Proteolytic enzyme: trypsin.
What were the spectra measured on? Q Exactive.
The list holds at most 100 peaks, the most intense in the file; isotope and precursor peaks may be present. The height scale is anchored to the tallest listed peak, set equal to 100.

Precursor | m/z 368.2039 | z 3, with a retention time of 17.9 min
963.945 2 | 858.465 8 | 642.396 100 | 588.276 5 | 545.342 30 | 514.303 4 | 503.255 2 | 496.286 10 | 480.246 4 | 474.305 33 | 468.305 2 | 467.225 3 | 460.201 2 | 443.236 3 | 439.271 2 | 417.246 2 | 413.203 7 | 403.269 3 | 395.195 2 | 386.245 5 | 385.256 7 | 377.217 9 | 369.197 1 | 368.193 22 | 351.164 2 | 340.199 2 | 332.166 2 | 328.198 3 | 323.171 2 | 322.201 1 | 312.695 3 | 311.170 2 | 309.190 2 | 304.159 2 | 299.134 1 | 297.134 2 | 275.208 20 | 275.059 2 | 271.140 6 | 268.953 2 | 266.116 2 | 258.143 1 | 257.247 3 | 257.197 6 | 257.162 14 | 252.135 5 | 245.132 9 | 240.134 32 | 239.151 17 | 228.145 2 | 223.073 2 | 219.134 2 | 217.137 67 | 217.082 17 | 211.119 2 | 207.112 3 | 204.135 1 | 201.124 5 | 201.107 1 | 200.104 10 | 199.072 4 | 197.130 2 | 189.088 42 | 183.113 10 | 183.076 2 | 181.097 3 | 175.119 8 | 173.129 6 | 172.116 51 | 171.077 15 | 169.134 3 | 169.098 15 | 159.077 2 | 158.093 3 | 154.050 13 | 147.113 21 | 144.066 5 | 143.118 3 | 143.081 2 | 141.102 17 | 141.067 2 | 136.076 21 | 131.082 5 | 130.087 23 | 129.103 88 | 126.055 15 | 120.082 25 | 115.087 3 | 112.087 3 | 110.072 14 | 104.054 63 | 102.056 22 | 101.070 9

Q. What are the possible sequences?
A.
1. MLSEPAAQKK (confidence 99%)

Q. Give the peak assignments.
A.
immonium Q	101.07
immonium E	102.06
immonium M	104.05
y1-H2O+	129.10
y1-NH3+	130.09
y1+	147.11
a2+	217.14
int(PAA)	240.13
b2+	245.13
y2-H2O+	257.20
int(AAQ)	271.14
y2+	275.21
int(AQK)	328.20
b3+	332.17
int(PAAQ)	368.19
int(PAAQ) iso1	369.20
y7-H2O++	377.22
y3-H2O+	385.26
y3-NH3+	386.25
y3+	403.27
y4+	474.31
int(PAAQK)	496.29
y5+	545.34
y6+	642.40
y8+	858.47

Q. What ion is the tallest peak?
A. It is y6+ at m/z 642.396: the last 6 residues (PAAQKK), charge 1+.

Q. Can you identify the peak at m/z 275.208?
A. m/z 275.208 is labelled y2+, which refers to the last 2 residues (KK), charge 1+.

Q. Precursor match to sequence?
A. Calculated m/z: 368.2024; error: +4.2 ppm.

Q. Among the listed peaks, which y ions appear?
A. y1, y2, y3, y4, y5, y6 and y8.